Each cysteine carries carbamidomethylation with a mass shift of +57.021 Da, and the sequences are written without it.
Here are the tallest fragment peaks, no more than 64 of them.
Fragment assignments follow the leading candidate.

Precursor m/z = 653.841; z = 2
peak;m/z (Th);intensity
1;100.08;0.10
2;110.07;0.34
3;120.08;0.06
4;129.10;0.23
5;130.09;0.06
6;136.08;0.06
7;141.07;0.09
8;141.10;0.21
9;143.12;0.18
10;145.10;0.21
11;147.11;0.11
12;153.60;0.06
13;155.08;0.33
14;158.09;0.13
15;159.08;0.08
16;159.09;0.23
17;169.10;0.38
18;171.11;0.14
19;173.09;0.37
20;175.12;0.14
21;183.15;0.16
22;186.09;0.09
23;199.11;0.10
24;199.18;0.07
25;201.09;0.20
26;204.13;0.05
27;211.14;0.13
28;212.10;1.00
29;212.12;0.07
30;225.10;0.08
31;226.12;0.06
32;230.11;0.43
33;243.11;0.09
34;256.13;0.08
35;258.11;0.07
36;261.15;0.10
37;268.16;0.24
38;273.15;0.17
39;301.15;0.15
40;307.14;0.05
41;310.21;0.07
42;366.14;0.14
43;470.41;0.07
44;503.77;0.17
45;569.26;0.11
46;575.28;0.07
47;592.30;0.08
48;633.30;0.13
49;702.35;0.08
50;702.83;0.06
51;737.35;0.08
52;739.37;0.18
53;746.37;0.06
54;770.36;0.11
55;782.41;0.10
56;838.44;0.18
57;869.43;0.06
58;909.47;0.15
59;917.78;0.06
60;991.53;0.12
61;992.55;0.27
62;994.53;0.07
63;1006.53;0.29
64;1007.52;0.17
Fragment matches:
- 212.10: b(3)-H2O
- 230.11: b(3)
- 169.10: int. AP
- 173.09: b(2)
- 155.08: b(2)-H2O
- 1006.53: y(8)
- 268.16: int. PAV
- 159.09: imm W
- 129.10: y(1)-H2O
- 145.10: a(2)
- 141.10: int. AP-CO
- 739.37: y(5)
- 143.12: int. AV-CO
- 838.44: y(6)
- 273.15: a(4)
- 503.77: y(8) 2+
- 301.15: b(4)
- 909.47: y(7)
- 366.14: int. FW(+31.99)
- 171.11: int. AV
- 633.30: int. PAVFW(+31.99)
- 147.11: y(1)
- 261.15: y(2)
- 592.30: y(4)
- 575.28: y(4)-NH3
- 130.09: y(1)-NH3
- 120.08: imm F
- 226.12: int. GAP
ID: ATGAPAVFW(+31.99)LNK (prob. 90%)
Modified residues: dioxidation on W9 | Intensity explained: 62% | Cleavages seen: 9 of 11 | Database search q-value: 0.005 | Organism: Nitrospira moscoviensis | Residues whose order the peaks leave open: A1-T2, W9-L10

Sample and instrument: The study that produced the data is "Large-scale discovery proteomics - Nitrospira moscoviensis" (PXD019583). The biological source of the sample is Nitrospira moscoviensis. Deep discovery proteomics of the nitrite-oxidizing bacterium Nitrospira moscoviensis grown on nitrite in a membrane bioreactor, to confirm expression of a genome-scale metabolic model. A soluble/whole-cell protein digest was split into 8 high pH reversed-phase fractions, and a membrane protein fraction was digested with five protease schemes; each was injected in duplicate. Sample details: run type: fraction series; strain: M-1; genome: NZ_CP011801.1; material: cells; medium: NOB mineral salts medium with nitrite; setting: membrane bioreactor, steady state; extract: soluble protein fraction, high pH reversed-phase fractionated; fraction: high pH fraction 7. The proteins had been digested by trypsin. Acquisition was done on Q Exactive.